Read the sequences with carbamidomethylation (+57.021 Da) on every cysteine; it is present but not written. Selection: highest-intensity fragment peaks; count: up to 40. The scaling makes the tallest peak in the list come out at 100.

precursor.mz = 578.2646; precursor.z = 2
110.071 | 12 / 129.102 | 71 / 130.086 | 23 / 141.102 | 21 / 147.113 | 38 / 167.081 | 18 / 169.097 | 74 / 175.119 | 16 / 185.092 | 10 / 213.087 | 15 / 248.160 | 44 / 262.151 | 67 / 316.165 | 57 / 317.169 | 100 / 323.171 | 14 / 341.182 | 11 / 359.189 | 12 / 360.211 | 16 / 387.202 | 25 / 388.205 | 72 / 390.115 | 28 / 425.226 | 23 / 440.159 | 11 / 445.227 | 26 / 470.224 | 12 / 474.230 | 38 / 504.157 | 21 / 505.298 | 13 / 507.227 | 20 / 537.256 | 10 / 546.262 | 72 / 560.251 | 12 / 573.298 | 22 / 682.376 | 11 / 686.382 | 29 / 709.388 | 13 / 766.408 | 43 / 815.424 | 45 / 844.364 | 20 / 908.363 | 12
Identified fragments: 129.102 is y1-H2O+, 130.086 is y1-NH3+, 147.113 is y1+, 248.160 is y2+, 359.189 is y3-H2O+, 390.115 is b3+, 440.159 is b5-CH4SO+, 504.157 is b5+, 505.298 is y4+, 546.262 is prec-CH4SO++, 709.388 is y6+, 766.408 is y7+, 844.364 is b8-CH4SO+, 908.363 is b8+
Likeliest peptide: (-17.03)-QMM(+15.99)GGFKETK
Conf.: 80%
Alternative assignments: (-17.03)-QM(+15.99)MGGFKETK - 20%
Same sequence; the site is what is uncertain.
Species: Homo sapiens

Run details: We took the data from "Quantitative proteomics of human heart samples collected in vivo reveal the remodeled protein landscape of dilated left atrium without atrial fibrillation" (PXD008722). organism=Homo sapiens. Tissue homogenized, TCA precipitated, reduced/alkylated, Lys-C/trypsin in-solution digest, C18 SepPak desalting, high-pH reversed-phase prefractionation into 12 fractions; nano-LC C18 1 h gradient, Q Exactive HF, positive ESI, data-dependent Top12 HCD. Recorded for this sample: material: right atrium biopsy; clinical group: mitral valve regurgitation; fraction: 9. Protease for the digest: trypsin. Precursors were fragmented using HCD.